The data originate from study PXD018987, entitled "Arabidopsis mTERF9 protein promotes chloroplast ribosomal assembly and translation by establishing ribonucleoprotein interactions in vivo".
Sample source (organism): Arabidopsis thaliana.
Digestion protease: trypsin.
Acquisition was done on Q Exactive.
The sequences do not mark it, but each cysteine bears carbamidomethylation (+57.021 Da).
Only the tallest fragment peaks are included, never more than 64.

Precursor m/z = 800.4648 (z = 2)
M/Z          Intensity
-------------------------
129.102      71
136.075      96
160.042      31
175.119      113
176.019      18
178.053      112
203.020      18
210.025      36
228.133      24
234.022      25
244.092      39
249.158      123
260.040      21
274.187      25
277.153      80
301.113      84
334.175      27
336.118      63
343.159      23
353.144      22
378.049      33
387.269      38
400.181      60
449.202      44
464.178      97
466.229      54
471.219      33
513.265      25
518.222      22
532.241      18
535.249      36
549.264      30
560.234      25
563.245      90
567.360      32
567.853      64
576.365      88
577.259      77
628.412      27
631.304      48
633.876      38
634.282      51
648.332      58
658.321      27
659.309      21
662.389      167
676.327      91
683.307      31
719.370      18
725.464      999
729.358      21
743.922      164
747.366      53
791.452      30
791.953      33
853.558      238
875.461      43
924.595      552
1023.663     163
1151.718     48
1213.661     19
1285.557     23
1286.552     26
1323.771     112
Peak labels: 175.12: y(1) +R; 274.19: y(2) +V; 387.27: y(3) +I; 628.41: y(6) +GAI; 725.46: y(7) +P; 853.56: y(8) +K; 924.60: y(9) +A; 1023.66: y(10) +V; 1151.72: y(11) +Q; 576.37: y(11)^2; 633.88: y(12)^2 +D; 1323.77: y(13) +G; 662.39: y(13)^2; 743.92: y(14)^2 +Y; 277.15: b(2) +IY; 334.18: b(3) +G; 449.20: b(4) +D; 577.26: b(5) +Q; 676.33: b(6) +V; 747.37: b(7) +A; 875.46: b(8) +K; 1213.66: b(12); 567.85: y(11)-17^2; 560.23: b(5)-17; 658.32: b(6)-18; 729.36: b(7)-18; 249.16: a(2); 549.26: a(5); 648.33: a(6); 719.37: a(7); 791.45: precursor-18^2; 791.95: precursor-17^2; 228.13: internal QV; 244.09: internal DQ; 301.11: internal GDQ; 336.12: internal YGD; 343.16: internal DQV; 400.18: internal GDQV; 464.18: internal YGDQ; 136.08: imm. Y
Matches:
* IYGDQVAKPGAIIVR, probability 0.99
Modifications: none; Formula: C73H122N20O20; Theoretical neutral mass: 1598.9144 Da; Error: +0.4 ppm; Bonds covered: 12 of 14; Observed mass: 1598.915 Da